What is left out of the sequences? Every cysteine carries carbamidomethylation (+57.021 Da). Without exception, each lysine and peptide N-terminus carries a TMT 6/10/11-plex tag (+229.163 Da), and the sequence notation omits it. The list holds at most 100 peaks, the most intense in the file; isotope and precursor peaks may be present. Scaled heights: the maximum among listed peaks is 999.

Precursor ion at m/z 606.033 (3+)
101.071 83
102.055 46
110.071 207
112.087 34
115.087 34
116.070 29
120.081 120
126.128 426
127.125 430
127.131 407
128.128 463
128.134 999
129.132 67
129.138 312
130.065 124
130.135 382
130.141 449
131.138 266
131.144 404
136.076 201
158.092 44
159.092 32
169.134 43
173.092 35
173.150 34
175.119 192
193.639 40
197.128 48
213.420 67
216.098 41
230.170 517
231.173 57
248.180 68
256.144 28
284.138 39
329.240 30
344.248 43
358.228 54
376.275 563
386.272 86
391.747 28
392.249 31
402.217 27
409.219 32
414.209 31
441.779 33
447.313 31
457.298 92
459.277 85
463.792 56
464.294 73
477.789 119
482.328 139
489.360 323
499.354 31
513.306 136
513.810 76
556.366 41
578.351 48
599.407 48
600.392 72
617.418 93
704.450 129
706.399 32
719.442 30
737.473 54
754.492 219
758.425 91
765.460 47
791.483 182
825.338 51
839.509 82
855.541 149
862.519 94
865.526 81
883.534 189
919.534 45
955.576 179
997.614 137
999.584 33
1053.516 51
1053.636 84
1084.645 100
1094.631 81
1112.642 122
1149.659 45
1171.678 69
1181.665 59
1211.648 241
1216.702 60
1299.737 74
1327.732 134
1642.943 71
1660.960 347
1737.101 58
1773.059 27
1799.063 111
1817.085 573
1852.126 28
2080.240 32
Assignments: 376.275: y1 +K; 489.360: y2 +L; 617.418: y3 +Q; 704.450: y4 +S; 791.483: y5 +S; 862.519: y6 +A; 386.272: b1 +R; 193.639: b1++; 499.354: b2 +I; 391.747: b4++ +PW; 883.534: b5 +T; 477.789: b6++ +A; 513.306: b7++ +A; 1112.642: b8 +S; 1327.732: b10 +SQ; 599.407: y3-H2O; 600.392: y3-NH3; 1299.737: y10-H2O; 482.328: b2-NH3; 765.460: b4-NH3; 865.526: b5-H2O; 1094.631: b8-H2O; 1181.665: b9-H2O; 855.541: a5; 1084.645: a8; 101.071: imm. Q; 112.087: imm. R-NH3; 159.092: imm. W; 230.170: tag ion; 126.128: tag reporter; 127.125: tag reporter; 127.131: tag reporter; 128.128: tag reporter; 128.134: tag reporter; 129.132: tag reporter; 129.138: tag reporter; 130.135: tag reporter; 130.141: tag reporter; 131.138: tag reporter; 131.144: tag reporter; 231.173: tag ion isotope; 513.810: b7++ isotope
Proposed peptides:
* RIPWTAASSQLK: secure, 99%
Formula: C77[13C]8H140N20[15N]2O21 | Calculated mass: 1815.0772 Da | Bonds covered: 10 of 11 | Protein match: SRA stem-loop-interacting RNA-binding protein, mitochondrial (SLIRP, Q9GZT3) | Measured neutral mass: 1815.077 Da | Order taken from the database: P3-W4

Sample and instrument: Taxon: Homo sapiens. Conditions of this sample: material: esophageal biopsy; multiplexed: Barrett's esophagus, paired adjacent normal and non-Barrett's control biopsies. Cleavage enzyme: trypsin. Tandem mass spectra were obtained on Q Exactive HF-X. The software merged each recognised isotope cluster into one peak at charge 1.